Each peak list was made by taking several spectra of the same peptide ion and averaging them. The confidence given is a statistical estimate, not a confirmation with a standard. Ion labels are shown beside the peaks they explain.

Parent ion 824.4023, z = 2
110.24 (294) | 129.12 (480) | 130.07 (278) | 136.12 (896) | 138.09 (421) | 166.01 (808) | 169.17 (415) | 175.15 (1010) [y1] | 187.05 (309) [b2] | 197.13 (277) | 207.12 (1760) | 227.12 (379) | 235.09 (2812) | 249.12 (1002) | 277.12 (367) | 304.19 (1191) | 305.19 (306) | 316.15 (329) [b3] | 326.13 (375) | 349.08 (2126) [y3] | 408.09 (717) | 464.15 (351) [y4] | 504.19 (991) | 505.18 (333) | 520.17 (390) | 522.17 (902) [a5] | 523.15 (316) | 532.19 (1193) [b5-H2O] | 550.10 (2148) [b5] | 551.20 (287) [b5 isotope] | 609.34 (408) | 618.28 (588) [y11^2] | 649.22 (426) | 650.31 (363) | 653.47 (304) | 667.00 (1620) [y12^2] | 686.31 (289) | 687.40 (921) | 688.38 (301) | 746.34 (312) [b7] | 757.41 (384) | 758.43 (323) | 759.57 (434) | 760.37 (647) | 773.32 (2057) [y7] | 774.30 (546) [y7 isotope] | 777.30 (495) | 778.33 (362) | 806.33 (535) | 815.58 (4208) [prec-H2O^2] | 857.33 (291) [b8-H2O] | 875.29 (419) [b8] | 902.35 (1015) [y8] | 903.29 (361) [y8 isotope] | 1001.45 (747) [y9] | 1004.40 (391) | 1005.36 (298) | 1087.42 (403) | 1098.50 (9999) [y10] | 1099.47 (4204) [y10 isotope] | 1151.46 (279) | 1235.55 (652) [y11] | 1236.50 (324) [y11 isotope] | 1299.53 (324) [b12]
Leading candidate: EGEPHPVEPVIDSSR
Est. probability: 99%
PTMs: none
Elemental formula: C70H110N20O26
Share of listed intensity explained: 62%
Bond coverage: 10 of 14
Residues whose order the peaks leave open: E1-G2, P9-I11

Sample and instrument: Origin (species): Zea mays. The fragments were produced by HCD. Fragment masses are of low resolution, good to about 0.5 m/z.